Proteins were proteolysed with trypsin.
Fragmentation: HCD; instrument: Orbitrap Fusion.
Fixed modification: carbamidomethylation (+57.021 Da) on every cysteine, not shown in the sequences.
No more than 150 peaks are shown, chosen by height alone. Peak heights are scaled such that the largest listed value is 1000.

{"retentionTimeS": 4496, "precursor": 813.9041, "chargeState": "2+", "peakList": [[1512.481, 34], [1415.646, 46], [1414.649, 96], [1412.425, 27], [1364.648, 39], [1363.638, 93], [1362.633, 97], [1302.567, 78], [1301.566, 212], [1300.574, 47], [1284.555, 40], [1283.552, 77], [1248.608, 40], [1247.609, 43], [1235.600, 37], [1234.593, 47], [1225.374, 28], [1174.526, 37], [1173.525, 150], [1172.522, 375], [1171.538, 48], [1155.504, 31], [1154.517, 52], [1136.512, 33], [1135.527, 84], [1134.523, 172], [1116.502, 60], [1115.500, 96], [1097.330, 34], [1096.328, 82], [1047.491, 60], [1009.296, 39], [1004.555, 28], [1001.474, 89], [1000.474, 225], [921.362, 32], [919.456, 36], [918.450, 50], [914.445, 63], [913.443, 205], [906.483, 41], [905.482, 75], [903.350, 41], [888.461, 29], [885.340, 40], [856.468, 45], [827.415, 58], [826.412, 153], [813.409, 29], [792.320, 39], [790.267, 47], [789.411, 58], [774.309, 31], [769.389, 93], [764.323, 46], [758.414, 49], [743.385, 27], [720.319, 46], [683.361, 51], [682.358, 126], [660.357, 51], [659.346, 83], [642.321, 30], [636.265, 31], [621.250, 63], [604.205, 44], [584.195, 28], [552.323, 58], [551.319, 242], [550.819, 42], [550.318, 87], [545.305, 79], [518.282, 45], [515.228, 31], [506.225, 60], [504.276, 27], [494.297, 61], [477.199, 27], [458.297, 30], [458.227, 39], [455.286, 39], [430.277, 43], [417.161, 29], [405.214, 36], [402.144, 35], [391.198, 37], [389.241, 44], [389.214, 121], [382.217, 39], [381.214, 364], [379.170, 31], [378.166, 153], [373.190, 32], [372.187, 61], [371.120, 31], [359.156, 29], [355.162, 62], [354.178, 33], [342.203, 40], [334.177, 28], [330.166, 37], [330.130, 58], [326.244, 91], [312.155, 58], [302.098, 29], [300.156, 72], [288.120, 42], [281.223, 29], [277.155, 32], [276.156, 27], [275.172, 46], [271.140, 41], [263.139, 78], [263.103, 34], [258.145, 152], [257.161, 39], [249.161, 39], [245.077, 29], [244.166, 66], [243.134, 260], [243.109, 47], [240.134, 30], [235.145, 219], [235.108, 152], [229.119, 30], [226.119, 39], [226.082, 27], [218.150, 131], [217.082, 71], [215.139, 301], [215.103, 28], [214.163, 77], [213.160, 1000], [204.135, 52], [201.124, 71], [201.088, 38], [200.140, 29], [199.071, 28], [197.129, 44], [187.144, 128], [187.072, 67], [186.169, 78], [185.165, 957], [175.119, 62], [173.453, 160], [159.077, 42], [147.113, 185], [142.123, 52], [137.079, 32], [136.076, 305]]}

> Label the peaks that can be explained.
147.113 is y1 | 218.150 is y2 | 381.214 is y3 | 494.297 is y4 | 551.319 is y5 | 682.358 is y6 | 769.389 is y7 | 826.412 is y8 | 913.443 is y9 | 1000.474 is y10 | 1115.500 is y11 | 1172.522 is y12 | 1301.566 is y13 | 1414.649 is y14 | 213.160 is b2 | 326.244 is b3 | 455.286 is b4 | 200.140 is y2-18 | 201.124 is y2-17 | 1154.517 is y12-18 | 1155.504 is y12-17 | 1283.552 is y13-18 | 185.165 is a2 | 159.077 is internal-EG-28 | 187.072 is internal-EG | 215.139 is internal-IE-28 | 235.108 is internal-YA | 243.134 is internal-IE | 249.161 is internal-IY-28 | 277.155 is internal-IY | 300.156 is internal-IEG | 302.098 is internal-EGN(+0.98) | 334.177 is internal-GIY | 342.203 is internal-VIE | 405.214 is internal-GIYA | 136.076 is imm Y | 137.079 is imm Y iso1 | 186.169 is a2 iso1 | 214.163 is b2 iso1 | 382.217 is y3 iso1 | 552.323 is y5 iso1 | 683.361 is y6 iso1 | 827.415 is y8 iso1 | 914.445 is y9 iso1 | 1001.474 is y10 iso1 | 1116.502 is y11 iso1 | 1173.525 is y12 iso1 | 1174.526 is y12 iso2 | 1284.555 is y13-18 iso1 | 1302.567 is y13 iso1 | 1415.646 is y14 iso1

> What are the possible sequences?
IVIEGN(+0.98)SSGSMGIYAK
Conf.: 0.99